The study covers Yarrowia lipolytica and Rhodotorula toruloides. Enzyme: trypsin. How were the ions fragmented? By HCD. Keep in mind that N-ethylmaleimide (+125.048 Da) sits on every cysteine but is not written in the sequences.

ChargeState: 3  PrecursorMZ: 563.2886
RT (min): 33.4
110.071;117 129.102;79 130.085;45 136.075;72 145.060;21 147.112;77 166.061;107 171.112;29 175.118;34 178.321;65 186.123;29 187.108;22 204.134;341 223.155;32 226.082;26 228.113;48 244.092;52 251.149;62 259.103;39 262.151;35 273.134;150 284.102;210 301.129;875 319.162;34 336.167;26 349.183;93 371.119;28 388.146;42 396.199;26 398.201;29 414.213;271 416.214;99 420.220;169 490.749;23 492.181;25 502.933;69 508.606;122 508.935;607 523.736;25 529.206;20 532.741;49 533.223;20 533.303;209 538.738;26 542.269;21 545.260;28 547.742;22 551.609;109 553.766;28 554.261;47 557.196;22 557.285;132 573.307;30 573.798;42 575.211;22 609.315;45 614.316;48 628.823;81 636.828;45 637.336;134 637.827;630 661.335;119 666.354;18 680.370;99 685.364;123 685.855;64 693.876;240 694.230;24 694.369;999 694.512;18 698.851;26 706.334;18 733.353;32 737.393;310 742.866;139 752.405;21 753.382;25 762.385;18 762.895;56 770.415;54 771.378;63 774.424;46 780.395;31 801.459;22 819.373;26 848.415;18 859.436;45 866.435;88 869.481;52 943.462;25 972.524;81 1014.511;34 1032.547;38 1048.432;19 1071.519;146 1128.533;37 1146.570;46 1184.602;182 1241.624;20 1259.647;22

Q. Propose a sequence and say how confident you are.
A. YHLGANYVRPTPN[+0.9840]GK [99%]

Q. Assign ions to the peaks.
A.
694.369: y13++
301.129: b2
637.827: y12++
508.935: y14+++
204.134: y2
414.213: b3
273.134: a2
742.866: b13++
557.285: precursor-H2O+++
110.071: immonium H
416.214: y4
628.823: y12-H2O++
129.102: y1-H2O
147.112: y1
136.075: immonium Y
685.855: y13-NH3++
771.378: b14++
251.149: internal HL
762.895: y14++
770.415: y7
869.481: y8
614.316: y6
609.315: y11++
636.828: b11++
130.085: y1-NH3
573.798: y10++
1032.547: y9
319.162: y3
223.155: internal HL-CO
398.201: y4-H2O
186.123: y2-H2O
171.112: internal LG
396.199: b3-H2O
819.373: b7
753.382: y7-NH3
187.108: y2-NH3
542.269: b5
752.405: y7-H2O